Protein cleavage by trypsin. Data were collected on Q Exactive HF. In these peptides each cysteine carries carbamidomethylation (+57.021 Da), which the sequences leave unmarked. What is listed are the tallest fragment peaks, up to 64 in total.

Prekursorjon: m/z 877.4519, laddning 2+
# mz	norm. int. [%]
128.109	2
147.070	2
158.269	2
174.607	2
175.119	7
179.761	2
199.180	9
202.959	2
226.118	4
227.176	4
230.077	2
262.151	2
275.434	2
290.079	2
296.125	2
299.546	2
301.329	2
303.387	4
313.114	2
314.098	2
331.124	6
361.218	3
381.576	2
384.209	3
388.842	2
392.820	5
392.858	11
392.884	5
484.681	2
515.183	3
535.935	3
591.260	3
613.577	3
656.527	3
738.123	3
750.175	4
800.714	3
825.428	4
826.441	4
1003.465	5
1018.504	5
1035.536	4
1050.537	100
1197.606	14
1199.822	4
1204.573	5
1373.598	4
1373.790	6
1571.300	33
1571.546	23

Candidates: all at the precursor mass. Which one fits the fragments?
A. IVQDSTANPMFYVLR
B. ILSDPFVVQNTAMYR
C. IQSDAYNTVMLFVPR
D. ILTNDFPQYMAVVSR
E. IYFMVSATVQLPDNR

D

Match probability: 0.99
Peaks accounted for:
* 175.119 = y1+
* 262.151 = y2+
* 361.218 = y3+
* 825.428 = y7+
* 1050.537 = y9+
* 1197.606 = y10+
* 227.176 = b2+
* 199.180 = a2+
* 226.118 = int(PQ)
* 230.077 = int(ND)
* 313.114 = int(TND-H2O)
* 331.124 = int(TND)
* 591.260 = int(PQYMA)